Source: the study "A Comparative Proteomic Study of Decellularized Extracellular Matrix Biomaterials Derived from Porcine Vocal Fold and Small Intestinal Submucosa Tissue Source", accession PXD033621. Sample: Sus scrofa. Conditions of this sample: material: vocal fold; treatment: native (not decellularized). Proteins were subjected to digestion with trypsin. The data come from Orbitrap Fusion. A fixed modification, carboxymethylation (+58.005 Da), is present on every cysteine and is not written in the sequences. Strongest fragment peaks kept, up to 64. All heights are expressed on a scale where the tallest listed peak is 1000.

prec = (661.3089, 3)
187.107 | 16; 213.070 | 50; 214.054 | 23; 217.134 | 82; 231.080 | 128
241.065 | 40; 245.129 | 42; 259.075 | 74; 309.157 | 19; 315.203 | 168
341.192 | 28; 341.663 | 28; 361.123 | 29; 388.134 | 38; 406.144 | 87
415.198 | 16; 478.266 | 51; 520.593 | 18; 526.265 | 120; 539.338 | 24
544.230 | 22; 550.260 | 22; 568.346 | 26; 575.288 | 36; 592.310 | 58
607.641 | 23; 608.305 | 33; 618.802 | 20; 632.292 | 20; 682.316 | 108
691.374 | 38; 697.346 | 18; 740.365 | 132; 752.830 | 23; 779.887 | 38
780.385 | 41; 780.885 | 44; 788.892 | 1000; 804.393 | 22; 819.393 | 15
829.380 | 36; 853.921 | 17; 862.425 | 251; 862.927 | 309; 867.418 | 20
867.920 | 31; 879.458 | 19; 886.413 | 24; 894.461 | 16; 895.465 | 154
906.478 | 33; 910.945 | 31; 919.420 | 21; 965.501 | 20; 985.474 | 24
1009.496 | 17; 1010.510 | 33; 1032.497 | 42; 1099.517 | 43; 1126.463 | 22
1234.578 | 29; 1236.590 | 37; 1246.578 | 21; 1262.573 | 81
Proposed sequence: CPFPSRPEN(deam)GFVNYPAK (confidence 98%)
Modified residues: deamidation on N9
Formula: C90H128N22O27S
Theoretical neutral mass: 1980.9040 Da
Mass error: +0.4 ppm
Matched intensity: 78%
Bond coverage: 10 of 16
Peak labels:
315.20 y3
478.27 y4
592.31 y5
691.37 y6
895.47 y8
1236.59 y11
618.80 y11^2
740.37 y13^2
788.89 y14^2
526.27 y14^3
862.43 y15^2
910.95 y16^2
607.64 y16^3
259.08 b2
406.14 b3
544.23 b9^2
752.83 b13^2
575.29 y5-NH3
779.89 y14-H2O^2
780.39 y14-NH3^2
241.07 b2-H2O
388.13 b3-H2O
1126.46 b10-H2O
231.08 a2
217.13 int PF-CO
245.13 int PF
341.19 int PSR
682.32 int PSRPEN(deam)
780.89 y14-NH3^2 iso1
862.93 y15^2 iso1